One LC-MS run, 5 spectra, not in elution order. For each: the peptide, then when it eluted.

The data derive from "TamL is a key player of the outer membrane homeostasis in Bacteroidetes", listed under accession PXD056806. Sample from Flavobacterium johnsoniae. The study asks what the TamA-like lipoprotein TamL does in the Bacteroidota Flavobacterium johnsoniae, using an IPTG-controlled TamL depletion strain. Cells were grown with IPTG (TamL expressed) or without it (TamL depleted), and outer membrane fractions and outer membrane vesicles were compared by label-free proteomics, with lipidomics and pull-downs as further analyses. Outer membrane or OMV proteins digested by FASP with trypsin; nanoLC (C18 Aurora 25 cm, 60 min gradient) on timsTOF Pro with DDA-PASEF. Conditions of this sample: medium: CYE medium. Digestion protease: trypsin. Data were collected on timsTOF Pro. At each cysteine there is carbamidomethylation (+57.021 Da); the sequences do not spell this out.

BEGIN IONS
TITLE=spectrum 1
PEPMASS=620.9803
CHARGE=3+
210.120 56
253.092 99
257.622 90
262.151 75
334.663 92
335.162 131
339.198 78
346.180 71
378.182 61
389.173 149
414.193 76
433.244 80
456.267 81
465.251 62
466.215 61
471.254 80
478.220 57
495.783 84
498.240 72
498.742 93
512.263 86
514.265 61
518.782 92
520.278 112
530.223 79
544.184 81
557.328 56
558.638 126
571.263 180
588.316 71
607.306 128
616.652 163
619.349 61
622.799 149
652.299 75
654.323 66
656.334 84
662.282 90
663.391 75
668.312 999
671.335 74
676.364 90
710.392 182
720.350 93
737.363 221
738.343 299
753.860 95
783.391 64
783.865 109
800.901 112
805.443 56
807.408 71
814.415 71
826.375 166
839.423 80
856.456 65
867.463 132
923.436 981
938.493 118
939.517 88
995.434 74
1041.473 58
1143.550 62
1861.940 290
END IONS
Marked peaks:
m/z 257.622: y4(2+)
m/z 262.151: y2
m/z 334.663: y6(2+)
m/z 339.198: b3-H2O
m/z 520.278: b4
m/z 571.263: y5
m/z 588.316: b11-H2O(2+)
m/z 619.349: b5
m/z 668.312: y6
m/z 671.335: y13(2+)
m/z 826.375: y8
m/z 867.463: b7
m/z 923.436: y9
m/z 938.493: b8
Top candidate: IDKYVTFAPSAPGHDSR - secure
tR = 37.6 min

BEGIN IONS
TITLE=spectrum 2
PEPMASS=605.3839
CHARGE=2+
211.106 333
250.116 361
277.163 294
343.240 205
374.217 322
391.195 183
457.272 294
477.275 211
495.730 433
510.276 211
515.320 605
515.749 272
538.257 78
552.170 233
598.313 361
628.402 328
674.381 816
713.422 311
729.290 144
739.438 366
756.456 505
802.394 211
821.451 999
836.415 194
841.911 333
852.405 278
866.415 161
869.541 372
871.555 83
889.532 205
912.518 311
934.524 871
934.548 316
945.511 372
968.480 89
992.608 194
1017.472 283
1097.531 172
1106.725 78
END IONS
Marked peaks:
m/z 211.106: b2-NH3
m/z 343.240: y3
m/z 515.320: y5
m/z 628.402: y6
m/z 739.438: y7-NH3
m/z 756.456: y7
m/z 869.541: y8
Top candidate: NLIIQLTAPVK - secure
tR = 72.3 min

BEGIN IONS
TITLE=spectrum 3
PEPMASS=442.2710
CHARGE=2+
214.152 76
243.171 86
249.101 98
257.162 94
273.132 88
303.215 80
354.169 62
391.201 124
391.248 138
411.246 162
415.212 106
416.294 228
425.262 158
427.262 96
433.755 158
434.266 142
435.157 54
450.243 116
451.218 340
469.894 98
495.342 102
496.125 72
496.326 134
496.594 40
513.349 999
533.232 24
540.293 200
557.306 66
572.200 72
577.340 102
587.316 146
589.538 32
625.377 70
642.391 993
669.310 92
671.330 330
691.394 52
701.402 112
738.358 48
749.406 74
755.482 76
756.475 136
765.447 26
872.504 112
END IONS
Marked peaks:
m/z 214.152: a2
m/z 303.215: y2
m/z 354.169: b3-NH3
m/z 416.294: y3
m/z 433.755: prec-NH3(2+)
m/z 450.243: b4-H2O
m/z 451.218: b4-NH3
m/z 495.342: y4-H2O
m/z 496.326: y4-NH3
m/z 513.349: y4
m/z 625.377: y5-NH3
m/z 642.391: y5
m/z 755.482: y6
Top candidate: QIEPLKR - secure
tR = 13.2 min

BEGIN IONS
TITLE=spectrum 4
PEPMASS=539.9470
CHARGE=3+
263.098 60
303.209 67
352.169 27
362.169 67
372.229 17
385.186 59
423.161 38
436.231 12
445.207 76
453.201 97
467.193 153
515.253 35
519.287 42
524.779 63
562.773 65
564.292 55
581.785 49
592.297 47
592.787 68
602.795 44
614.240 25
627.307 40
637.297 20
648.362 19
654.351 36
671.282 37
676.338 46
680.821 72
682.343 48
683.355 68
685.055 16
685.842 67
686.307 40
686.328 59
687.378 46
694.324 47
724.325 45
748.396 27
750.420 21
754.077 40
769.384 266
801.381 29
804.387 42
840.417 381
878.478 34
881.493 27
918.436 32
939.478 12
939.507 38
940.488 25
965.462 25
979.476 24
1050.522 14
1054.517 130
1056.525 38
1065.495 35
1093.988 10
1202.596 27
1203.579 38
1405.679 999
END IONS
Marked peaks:
m/z 303.209: y2
m/z 362.169: internal FDV
m/z 467.193: internal GFFD
m/z 519.287: y4
m/z 592.297: y10-H2O(2+)
m/z 592.787: y10-NH3(2+)
m/z 682.343: y5
m/z 694.324: y12-H2O(2+)
m/z 769.384: y6
m/z 840.417: y7
m/z 939.478: y8
m/z 1054.517: y9
m/z 1405.679: y12
Top candidate: VIGFFDVASYSEKR - secure
tR = 69.0 min

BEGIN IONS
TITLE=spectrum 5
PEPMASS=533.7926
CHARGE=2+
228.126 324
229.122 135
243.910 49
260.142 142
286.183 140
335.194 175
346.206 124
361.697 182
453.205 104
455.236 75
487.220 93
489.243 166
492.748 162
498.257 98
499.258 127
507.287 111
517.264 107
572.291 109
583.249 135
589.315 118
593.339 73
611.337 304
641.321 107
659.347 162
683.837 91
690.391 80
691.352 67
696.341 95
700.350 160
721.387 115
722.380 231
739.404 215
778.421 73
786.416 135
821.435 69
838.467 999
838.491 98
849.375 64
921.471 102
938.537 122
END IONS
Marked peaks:
m/z 229.122: b2
m/z 335.194: y3
m/z 498.257: y4
m/z 593.339: y5-H2O
m/z 611.337: y5
m/z 721.387: y6-H2O
m/z 722.380: y6-NH3
m/z 739.404: y6
m/z 821.435: y7-NH3
m/z 838.467: y7
Top candidate: EVVQLYTSK - secure
tR = 34.6 min